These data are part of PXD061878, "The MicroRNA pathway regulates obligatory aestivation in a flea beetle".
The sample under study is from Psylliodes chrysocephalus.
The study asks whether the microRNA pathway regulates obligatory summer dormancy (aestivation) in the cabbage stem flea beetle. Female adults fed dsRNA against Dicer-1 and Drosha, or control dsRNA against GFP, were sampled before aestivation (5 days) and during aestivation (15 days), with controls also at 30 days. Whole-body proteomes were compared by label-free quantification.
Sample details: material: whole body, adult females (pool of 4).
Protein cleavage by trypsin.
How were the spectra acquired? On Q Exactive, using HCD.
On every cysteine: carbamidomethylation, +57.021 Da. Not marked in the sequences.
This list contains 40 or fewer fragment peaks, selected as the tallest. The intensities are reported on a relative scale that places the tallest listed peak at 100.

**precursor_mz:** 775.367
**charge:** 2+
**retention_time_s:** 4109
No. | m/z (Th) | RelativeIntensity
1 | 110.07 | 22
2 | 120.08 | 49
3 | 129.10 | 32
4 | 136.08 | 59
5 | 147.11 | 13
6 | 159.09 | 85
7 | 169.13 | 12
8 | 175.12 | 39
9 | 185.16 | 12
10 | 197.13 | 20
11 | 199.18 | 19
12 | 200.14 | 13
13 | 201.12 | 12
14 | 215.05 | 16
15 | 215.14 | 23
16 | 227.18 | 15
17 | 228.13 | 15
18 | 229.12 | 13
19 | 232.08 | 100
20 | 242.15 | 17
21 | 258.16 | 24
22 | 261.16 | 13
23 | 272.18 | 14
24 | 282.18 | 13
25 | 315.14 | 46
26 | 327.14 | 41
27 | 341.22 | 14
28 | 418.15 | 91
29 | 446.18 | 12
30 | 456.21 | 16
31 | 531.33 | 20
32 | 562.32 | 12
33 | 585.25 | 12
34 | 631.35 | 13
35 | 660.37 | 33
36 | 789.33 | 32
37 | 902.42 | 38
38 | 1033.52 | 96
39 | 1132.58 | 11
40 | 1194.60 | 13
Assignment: ACWVPDDKEGFLL - 55%
Measured neutral mass: 1548.719 Da
Explained peaks: b(2) (232.08) | y(9) (1033.52) | b(3) (418.15) | Imm-W (159.09) | Imm-F (120.08) | int(PDDK) (456.21) | y(2)-H2O (227.18) | int(CWV) (446.18) | int(PDDKE) (585.25) | y(10) (1132.58)